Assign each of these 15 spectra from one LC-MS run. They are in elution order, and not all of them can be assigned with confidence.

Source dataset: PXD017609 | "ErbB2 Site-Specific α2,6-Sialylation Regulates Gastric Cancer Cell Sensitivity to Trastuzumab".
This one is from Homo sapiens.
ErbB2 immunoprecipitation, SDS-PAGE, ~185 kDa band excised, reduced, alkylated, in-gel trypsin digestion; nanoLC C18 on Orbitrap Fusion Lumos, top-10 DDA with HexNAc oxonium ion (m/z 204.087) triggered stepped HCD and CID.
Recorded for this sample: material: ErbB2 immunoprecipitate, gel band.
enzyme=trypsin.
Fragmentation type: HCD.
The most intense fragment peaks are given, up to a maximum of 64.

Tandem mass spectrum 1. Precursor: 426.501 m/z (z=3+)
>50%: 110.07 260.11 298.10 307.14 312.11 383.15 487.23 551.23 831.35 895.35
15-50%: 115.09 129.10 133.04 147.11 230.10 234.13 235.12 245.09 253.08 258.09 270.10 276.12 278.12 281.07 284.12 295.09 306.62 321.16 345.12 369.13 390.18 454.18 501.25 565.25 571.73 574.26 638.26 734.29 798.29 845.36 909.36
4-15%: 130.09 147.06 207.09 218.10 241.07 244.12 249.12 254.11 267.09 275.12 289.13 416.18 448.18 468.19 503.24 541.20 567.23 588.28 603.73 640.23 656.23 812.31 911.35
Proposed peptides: {"AC[+71.0371]HPC[+57.0215]SPM[+15.9949]C[+57.0215]K": "70%"}
Labelled peaks:
ion	m/z
y4+	551.23
y4-CH4SO+	487.23
y2+	307.14
immonium H	110.07
y7-CH4SO+	831.35
y7+	895.35
b3+	383.15
y5+	638.26
y1-H2O+	129.10
y5-CH4SO+	574.26
y3+	454.18
y4++	276.12
y1+	147.11
immonium C(cam)	133.04
y3-CH4SO+	390.18
y6+	798.29
y9-CH4SO++	571.73
y6-CH4SO+	734.29
int(PC[+57.0215]S)	345.12
y4-CH4SO++	244.12
y7-CH4SO++	416.18
y9++	603.73
y7++	448.18
y2-H2O+	289.13
a2+	218.10
y1-NH3+	130.09
b5+	640.23

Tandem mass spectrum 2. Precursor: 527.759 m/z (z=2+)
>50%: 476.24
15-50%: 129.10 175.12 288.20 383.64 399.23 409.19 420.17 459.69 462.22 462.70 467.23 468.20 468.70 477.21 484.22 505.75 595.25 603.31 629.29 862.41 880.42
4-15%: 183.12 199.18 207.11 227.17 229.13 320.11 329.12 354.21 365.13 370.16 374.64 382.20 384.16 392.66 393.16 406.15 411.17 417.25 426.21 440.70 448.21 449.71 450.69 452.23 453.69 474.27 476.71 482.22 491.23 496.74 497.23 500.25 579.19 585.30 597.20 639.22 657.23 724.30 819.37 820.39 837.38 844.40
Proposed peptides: {"ILKETELR with an iron(III) ion in place of three protons (+52.911 Da); the site is not settled": "25%"}
Labelled peaks:
ion	m/z
y2+	288.20
y3-H2O+	399.23
y1+	175.12
a2+	199.18
y3+	417.25
b2+	227.17
b6++	384.16
b7++	440.70

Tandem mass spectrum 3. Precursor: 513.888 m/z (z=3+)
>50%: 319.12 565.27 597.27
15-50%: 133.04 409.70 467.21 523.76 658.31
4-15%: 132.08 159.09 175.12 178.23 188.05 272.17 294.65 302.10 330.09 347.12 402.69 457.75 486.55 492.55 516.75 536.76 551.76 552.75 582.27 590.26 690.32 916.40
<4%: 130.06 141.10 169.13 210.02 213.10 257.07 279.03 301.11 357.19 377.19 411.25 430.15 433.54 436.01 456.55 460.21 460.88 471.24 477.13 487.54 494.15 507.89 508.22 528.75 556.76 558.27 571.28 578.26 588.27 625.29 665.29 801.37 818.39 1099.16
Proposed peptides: {"C[+57.0215]WM[+15.9949]IDSE[+14.0157]C[+57.0215]RPR": "90%"}
Labelled peaks:
ion	m/z
y9-CH4SO++	565.27
y9++	597.27
a2+	319.12
y6++	409.70
y8++	523.76
y7++	467.21
y10-CH4SO++	658.31
a1+	133.04
b2+	347.12
y10++	690.32
precursor-CH4SO+++	492.55
y7-NH3+	916.40
y4++	294.65
y2+	272.17
immonium W	159.09
y1+	175.12
y6-NH3+	801.37
precursor-H2O+++ iso1	508.22
y4-NH3+	571.28
b3+	494.15
precursor-H2O+++	507.89
y6+	818.39
b3-CH4SO+	430.15
y3-NH3+	411.25
y9-H2O++	588.27

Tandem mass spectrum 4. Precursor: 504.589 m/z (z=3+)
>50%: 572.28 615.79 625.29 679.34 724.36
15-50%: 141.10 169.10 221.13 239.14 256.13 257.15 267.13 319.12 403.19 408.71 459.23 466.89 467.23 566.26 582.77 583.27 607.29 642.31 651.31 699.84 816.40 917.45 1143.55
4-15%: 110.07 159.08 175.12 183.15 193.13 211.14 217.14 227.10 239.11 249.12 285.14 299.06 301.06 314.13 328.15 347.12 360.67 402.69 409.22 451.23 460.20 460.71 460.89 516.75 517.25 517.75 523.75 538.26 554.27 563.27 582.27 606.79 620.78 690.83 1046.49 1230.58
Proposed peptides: {"LPASPETHLDM[+31.9898]LR": "90%"}
Labelled peaks:
ion	m/z
y9++	572.28
y10++	615.79
y5+	679.34
int(THLD)	467.23
y12+++	466.89
y11++	651.31
y6+	816.40
y7+	917.45
y7++	459.23
int(PA)	169.10
int(PASPET)	583.27
y4+	566.26
y9+	1143.55
int(PA-CO)	141.10
int(PAS)	256.13
y11-H2O++	642.31
y6++	408.71
y12++	699.84
y10-H2O++ iso1	607.29
y3+	451.23
y10-H2O++	606.79
b2+	211.14
a2+	183.15
y8+	1046.49
int(PE)	227.10
y9-H2O++	563.27
y1+	175.12
y8++	523.75
immonium H	110.07
b2-H2O+	193.13
y10+	1230.58
int(PET)	328.15
int(TH)	239.11
int(SPE)	314.13
y12-H2O++	690.83
int(AS)	159.08

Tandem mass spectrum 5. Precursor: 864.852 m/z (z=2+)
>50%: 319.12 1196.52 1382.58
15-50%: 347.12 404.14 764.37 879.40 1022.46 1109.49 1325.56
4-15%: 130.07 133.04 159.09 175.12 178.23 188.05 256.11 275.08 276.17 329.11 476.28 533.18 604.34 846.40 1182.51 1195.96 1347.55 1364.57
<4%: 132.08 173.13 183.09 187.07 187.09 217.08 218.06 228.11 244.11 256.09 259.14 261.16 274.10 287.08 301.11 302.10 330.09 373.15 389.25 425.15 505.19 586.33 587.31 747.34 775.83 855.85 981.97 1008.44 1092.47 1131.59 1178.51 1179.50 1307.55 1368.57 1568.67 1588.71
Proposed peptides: {"C[+57.0215]WGESSE[+14.0157]DC[+57.0215]QSLTR": "90%"}
Labelled peaks:
ion	m/z
y12+	1382.58
a2+	319.12
y10+	1196.52
y9+	1109.49
y6+	764.37
y7+	879.40
b2+	347.12
y8+	1022.46
y11+	1325.56
b3+	404.14
y4+	476.28
y12-H2O+	1364.57
y1+	175.12
y2+	276.17
a1+	133.04
y5+	604.34
immonium W	159.09
b4+	533.18
b2-H2O+	329.11
precursor-H2O++	855.85
y11-H2O+	1307.55
y3+	389.25
a4+	505.19
y10-NH3+	1179.50
int(GES)	274.10
y10-H2O+	1178.51
int(GE)	187.07
int(WGE)	373.15
y9-NH3+	1092.47
int(GES-H2O)	256.09
y13+	1568.67
y6-NH3+	747.34
y5-H2O+	586.33
y5-NH3+	587.31
y13-H2O++	775.83
int(WG)	244.11
int(ES)	217.08
y2-NH3+	259.14

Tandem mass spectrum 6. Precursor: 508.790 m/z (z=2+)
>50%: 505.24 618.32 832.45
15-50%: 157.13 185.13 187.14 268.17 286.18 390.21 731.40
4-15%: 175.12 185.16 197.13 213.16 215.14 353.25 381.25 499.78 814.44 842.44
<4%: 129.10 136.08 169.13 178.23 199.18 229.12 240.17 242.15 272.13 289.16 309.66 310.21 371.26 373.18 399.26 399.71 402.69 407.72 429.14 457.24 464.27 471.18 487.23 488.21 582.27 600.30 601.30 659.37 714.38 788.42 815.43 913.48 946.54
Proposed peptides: {"ALTLIDTNR": "99%"}
Labelled peaks:
ion	m/z
y5+	618.32
y7+	832.45
y4+	505.24
y6+	731.40
a2+	157.13
y3+	390.21
int(LT-CO)	187.14
b2+	185.13
b3+	286.18
b3-H2O+	268.17
int(LT)	215.14
b4-H2O+	381.25
int(LT-H2O)	197.13
y1+	175.12
y7-H2O+	814.44
precursor-H2O++	499.78
y8-H2O++	464.27
y7-NH3+	815.43
y7-H2O++	407.72
b4+	399.26
y4-NH3+	488.21
y2-NH3+	272.13
a4+	371.26
y2+	289.16
y5-NH3+	601.30
y4-H2O+	487.23
y3-NH3+	373.18
y5++	309.66
int(ID)	229.12
y6-NH3+	714.38

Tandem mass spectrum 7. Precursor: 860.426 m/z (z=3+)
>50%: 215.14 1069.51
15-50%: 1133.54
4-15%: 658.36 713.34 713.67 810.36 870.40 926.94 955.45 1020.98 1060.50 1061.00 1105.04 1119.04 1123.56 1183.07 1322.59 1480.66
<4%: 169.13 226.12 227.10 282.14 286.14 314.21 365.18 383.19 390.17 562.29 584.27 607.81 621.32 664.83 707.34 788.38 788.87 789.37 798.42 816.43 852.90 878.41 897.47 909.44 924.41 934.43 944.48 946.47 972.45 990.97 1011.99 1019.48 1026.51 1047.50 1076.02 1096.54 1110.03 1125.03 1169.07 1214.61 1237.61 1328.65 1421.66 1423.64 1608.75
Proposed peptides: {"GAPPSTFKGTPTAENPEYLGLDVPV and a sodium ion in place of a proton (+21.982 Da), position not fixed by the fragments": "90%"}
Labelled peaks:
ion	m/z
y2+	215.14
b22++	1133.54
y10+	1123.56
int(PPSTFK)	658.36
b23++	1183.07
b22-NH3++	1125.03
b10+	944.48
b19++	990.97
y22-NH3++	1169.07
b18++	934.43
y11+	1237.61
int(PPS)	282.14
b20++	1019.48
y3+	314.21
b3+	226.12
b17++	852.90
int(PST)	286.14
int(PPST)	383.19
y9+	1026.51
b21++	1076.02

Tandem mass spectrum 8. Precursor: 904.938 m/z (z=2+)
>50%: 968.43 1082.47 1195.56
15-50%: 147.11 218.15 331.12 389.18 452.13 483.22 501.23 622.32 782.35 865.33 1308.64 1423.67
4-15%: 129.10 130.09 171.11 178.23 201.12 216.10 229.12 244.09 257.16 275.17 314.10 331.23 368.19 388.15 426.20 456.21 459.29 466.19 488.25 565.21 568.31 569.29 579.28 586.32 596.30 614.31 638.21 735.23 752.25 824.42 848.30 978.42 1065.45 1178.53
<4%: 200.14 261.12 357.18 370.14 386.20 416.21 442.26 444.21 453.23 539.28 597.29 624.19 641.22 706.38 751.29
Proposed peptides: {"LGSQDLLNWC[+57.0215]M[+31.9898]QIAK": "90%"}
Labelled peaks:
ion	m/z
y8+	1082.47
y9+	1195.56
y7+	968.43
y6+	782.35
y10+	1308.64
y2+	218.15
b5+	501.23
y5+	622.32
y11+	1423.67
b5-H2O+	483.22
int(C[+57.0215]M[+31.9898]Q)	452.13
int(SQD)	331.12
y1+	147.11
y8-NH3+	1065.45
b6-H2O+	596.30
int(GSQD)	388.15
int(QD)	244.09
b6+	614.31
int(SQ)	216.10
int(DL)	229.12
int(WC[+57.0215]M[+31.9898]Q)	638.21
b2+	171.11
y1-H2O+	129.10
y4+	459.29
b4-H2O+	368.19
int(C[+57.0215]M[+31.9898]QI)	565.21
y3+	331.23
a6+	586.32
y9-NH3+	1178.53
y1-NH3+	130.09
y2-NH3+	201.12
b8-NH3+	824.42
b4+	386.20
y2-H2O+	200.14
y4-NH3+	442.26
int(NWC[+57.0215]M[+31.9898])	624.19
int(QDL)	357.18
b6-NH3+	597.29
int(SQDL)	444.21

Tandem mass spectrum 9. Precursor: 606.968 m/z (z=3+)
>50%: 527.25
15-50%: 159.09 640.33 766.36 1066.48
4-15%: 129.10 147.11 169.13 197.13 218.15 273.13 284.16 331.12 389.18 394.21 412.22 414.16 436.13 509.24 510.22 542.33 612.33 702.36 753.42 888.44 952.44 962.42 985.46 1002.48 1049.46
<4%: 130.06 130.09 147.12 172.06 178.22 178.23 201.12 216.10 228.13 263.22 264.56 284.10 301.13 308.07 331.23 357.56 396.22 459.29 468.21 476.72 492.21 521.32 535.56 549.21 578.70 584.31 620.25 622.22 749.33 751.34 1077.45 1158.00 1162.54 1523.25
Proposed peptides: {"[+26.0157]-LGSQDLLNWC[+57.0215]M[+15.9949]QIAK": "85%"}
Labelled peaks:
ion	m/z
b5+	527.25
b6+	640.33
immonium W	159.09
y6+	766.36
y8+	1066.48
y7+	952.44
y6-CH4SO+	702.36
y8-CH4SO+	1002.48
y2+	218.15
b5-H2O+	509.24
y5-CH4SO+	542.33
y7-CH4SO+	888.44
a6+	612.33
b2+	197.13
b4+	412.22
y1+	147.11
int(SQD)	331.12
b4-H2O+	394.21
b5-NH3+	510.22
y1-H2O+	129.10
a2+	169.13
b7+	753.42
int(NW-CO)	273.13
b3+	284.16
int(C[+57.0215]M[+15.9949]Q)	436.13
int(M[+15.9949]QI)	389.18
y1-NH3+	130.09
y3+	331.23
y7++	476.72
int(NW)	301.13
int(C[+57.0215]M[+15.9949])	308.07
y9-NH3+	1162.54
int(C[+57.0215]M[+15.9949]QI)	549.21
y4+	459.29
y6-NH3+	749.33
y7-NH3++	468.21
int(SQ)	216.10
int(LN)	228.13
y2-NH3+	201.12

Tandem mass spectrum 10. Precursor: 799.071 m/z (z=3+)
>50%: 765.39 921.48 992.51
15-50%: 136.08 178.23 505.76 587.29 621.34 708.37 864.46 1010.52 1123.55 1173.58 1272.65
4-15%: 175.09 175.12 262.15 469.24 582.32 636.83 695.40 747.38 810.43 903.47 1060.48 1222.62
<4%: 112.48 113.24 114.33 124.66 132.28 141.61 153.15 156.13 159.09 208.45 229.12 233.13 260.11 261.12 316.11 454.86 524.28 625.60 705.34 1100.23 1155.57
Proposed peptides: {"[+26.0157]-ANKEILDEAYVMAGVGSPYVSR": "65%"}
Labelled peaks:
ion	m/z
y7+	765.39
y9+	921.48
y10+	992.51
b9+	1010.52
immonium Y	136.08
b10+	1173.58
y11+	1123.55
y8+	864.46
y6+	708.37
y5+	621.34
b9++	505.76
b11+	1272.65
b10++	587.29
b4+	469.24
y12+	1222.62
y1+	175.12
y9-H2O+	903.47
b6+	695.40
b5+	582.32
y2+	262.15
b7+	810.43
b11++	636.83
y7-H2O+	747.38
int(DEA)	316.11
int(MAG)	260.11
b10-H2O+	1155.57
int(PY-CO)	233.13
y4+	524.28
int(PY)	261.12
int(LD)	229.12

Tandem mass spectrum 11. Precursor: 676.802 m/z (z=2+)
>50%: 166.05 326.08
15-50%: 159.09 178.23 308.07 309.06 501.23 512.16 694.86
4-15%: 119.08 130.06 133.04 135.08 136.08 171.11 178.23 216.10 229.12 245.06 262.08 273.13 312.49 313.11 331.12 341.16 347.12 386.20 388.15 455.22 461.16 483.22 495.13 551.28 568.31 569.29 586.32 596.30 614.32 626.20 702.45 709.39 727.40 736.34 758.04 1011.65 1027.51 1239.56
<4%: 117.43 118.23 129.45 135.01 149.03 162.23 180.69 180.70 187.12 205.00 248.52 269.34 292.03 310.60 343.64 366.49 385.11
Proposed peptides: {"LGSQDLLNWC[+57.0215]M[+15.9949]": "99%"}
Labelled peaks:
ion	m/z
y2+	326.08
y1+	166.05
immonium W	159.09
b5+	501.23
y2-H2O+	308.07
y3+	512.16
int(WC[+57.0215])	347.12
b6+	614.32
b5-H2O+	483.22
int(NWC[+57.0215])	461.16
immonium C(cam)	133.04
a6+	586.32
y2-CH4SO+	262.08
b6-H2O+	596.30
b2+	171.11
y4+	626.20
int(SQD)	331.12
int(SQ)	216.10
int(GSQD)	388.15
b7-H2O+	709.39
b9+	1027.51
b4+	386.20
b7+	727.40
int(DL)	229.12
int(SQD-H2O)	313.11

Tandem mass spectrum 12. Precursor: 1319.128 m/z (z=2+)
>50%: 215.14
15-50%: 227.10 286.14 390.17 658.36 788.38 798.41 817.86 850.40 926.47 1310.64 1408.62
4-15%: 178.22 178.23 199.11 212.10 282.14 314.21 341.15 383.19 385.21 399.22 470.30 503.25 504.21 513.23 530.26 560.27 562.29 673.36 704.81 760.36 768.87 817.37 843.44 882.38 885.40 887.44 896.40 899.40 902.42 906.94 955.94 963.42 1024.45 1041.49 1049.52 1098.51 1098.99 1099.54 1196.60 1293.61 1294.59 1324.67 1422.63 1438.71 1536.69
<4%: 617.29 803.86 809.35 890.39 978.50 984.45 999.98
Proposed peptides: {"GAPPSTFKGT[+79.9663]PTAENPEYLGLDVPV": "90%"}
Labelled peaks:
ion	m/z
y2+	215.14
b10-H3PO4+	926.47
int(PEY)	390.17
int(PPSTFK)	658.36
int(PST)	286.14
b15+	1536.69
b15-H3PO4+	1438.71
int(LGLD)	399.22
b13+	1293.61
b10+	1024.45
int(PEYL)	503.25
y3+	314.21
int(PEYLG)	560.27
b14-H3PO4+	1324.67
int(GLDV)	385.21
int(NPEY)	504.21
b9+	843.44
int(ENP)	341.15
int(PEYLGL)	673.36
int(PTAEN)	513.23
int(PPSTF)	530.26
int(PPS)	282.14
int(PPST)	383.19
b14+	1422.63
b18++	963.42
b16++	817.37

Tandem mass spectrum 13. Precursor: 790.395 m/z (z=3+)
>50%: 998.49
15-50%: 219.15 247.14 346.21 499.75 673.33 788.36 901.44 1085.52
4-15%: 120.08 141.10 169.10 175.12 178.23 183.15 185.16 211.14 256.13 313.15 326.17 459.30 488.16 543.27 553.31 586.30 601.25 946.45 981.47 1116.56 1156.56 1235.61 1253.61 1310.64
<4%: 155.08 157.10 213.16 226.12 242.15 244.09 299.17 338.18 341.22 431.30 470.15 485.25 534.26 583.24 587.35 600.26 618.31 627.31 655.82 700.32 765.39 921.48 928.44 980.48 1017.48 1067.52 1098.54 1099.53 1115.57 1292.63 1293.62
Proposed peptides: {"FVVIQN[+0.9840]EDLGPASPLDSTFYR": "90%"}
Labelled peaks:
ion	m/z
y8+	998.49
y5+	673.33
y9+	1085.52
y6+	788.36
b2+	247.14
y7+	901.44
a2+	219.15
b3+	346.21
y8++	499.75
y11+	1253.61
y12+	1310.64
y10+	1156.56
b8+	946.45
int(PAS)	256.13
int(PL-CO)	183.15
immonium F	120.08
b10+	1116.56
int(PLD)	326.17
y8-NH3+	981.47
int(PA)	169.10
y1+	175.12
y4+	586.30
int(GPAS)	313.15
int(PA-CO)	141.10
int(VI-CO)	185.16
int(QN[+0.9840]ED)	488.16
y9++	543.27
int(PL)	211.14
b4+	459.30
y11-H2O+	1235.61
int(VIQ)	341.22
y3+	485.25
int(GPA)	226.12
y11++	627.31
int(IQ)	242.15
b5+	587.35
y9-H2O++	534.26
int(QN[+0.9840])	244.09
int(VI)	213.16
b10-NH3+	1099.53
int(GP)	155.08
b10-H2O+	1098.54
y11-H2O++	618.31
a4+	431.30
y12++	655.82
y2+	338.18
y12-H2O+	1292.63
b8-H2O+	928.44
y8-H2O+	980.48
y9-H2O+	1067.52

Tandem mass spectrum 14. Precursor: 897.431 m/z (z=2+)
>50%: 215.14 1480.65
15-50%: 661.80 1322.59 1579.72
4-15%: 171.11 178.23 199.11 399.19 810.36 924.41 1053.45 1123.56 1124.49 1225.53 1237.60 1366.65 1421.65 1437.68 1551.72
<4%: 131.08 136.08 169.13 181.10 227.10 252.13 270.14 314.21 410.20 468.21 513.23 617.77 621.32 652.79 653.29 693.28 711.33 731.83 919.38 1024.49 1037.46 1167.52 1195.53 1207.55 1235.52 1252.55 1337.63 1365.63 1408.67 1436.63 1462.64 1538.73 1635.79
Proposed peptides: {"GTPTAENPEYLGLDVPV with a sodium ion in place of a proton (+21.982 Da) (unlocalised)": "90%"}
Labelled peaks:
ion	m/z
y2+	215.14
b14+	1480.65
b15+	1579.72
y12+	1366.65
a15+	1551.72
y13+	1437.68
int(TP)	199.11
int(LG)	171.11
b14-H2O+	1462.64
int(PTA-H2O)	252.13
y14+	1538.73
y15+	1635.79
a11+	1167.52
b11+	1195.53
b7+	693.28
b9+	919.38
a13+	1337.63
b12-NH3+	1235.52
b5-H2O+	410.20
y3+	314.21
int(TP-H2O)	181.10
b13+	1365.63
int(PTA)	270.14
b12+	1252.55
int(PE)	227.10
a2+	131.08
immonium Y	136.08

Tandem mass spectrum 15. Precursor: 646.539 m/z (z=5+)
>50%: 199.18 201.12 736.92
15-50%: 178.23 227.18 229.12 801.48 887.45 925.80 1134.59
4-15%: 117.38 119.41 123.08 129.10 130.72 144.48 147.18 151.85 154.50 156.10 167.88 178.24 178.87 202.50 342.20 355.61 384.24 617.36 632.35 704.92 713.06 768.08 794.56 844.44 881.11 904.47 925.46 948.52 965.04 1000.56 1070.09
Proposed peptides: {"LLDIDETEYHADGGKVPIKWM[+15.9949]ALESILR": "40%"}
Labelled peaks:
ion	m/z
a2+	199.18
y12++	736.92
y9+	1134.59
y7+	801.48
b2+	227.18
y5+	617.36
y18++	1000.56
y24+++	925.46
y17++	965.04
y12-CH4SO++	704.92
b3+	342.20
y8+	948.52
y19+++	713.06